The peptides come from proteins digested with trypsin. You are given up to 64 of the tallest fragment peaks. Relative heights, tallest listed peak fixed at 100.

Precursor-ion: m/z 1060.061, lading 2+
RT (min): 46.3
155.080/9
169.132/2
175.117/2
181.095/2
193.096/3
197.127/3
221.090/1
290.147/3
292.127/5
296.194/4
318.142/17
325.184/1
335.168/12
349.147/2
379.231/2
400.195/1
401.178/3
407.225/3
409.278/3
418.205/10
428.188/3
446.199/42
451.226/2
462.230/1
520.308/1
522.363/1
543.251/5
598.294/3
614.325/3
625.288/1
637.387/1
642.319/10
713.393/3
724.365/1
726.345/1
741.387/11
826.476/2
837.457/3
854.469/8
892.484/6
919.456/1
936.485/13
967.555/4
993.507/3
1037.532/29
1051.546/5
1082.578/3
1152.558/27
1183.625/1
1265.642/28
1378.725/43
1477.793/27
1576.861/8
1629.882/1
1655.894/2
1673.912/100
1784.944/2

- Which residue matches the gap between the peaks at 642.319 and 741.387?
  Gap: 99.068 | Match: valine (V) | Residue mass: 99.068

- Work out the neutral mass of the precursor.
  Using (m/z − 1.00728) × 2, the mass is 2118.107 Da.

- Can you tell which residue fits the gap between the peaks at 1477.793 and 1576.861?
  The separation is 99.068, consistent with valine (V) at residue mass 99.068.

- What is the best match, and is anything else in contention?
  PGYQPVVLIDTPLQFFER
Match confidence: 99%

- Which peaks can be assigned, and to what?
  b2 at 155.080, int. PV-CO at 169.132, y1 at 175.117, int. GY-CO at 193.096, int. PV at 197.127, int. GY at 221.090, a3 at 290.147, int. YQ at 292.127, int. PVV at 296.194, b3 at 318.142, int. QPV at 325.184, int. GYQ at 349.147, int. PVVL at 409.278, a4 at 418.205, b4-H2O at 428.188, b4 at 446.199, y3 at 451.226, int. PVVLI at 522.363, b5 at 543.251, y4 at 598.294, a6 at 614.325, b6-NH3 at 625.288, int. PVVLID at 637.387, b6 at 642.319, a7 at 713.393, b7-NH3 at 724.365, y5 at 726.345, b7 at 741.387, a8 at 826.476, y14++ at 837.457, b8 at 854.469, y15-H2O++ at 892.484, y7-NH3 at 919.456, y7 at 936.485, b9 at 967.555, y8 at 1037.532, p-NH3++ at 1051.546, b10 at 1082.578, y9 at 1152.558, b11 at 1183.625, y10 at 1265.642, y11 at 1378.725, y12 at 1477.793, y13 at 1576.861, y14-H2O at 1655.894, y14 at 1673.912, y15-NH3 at 1784.944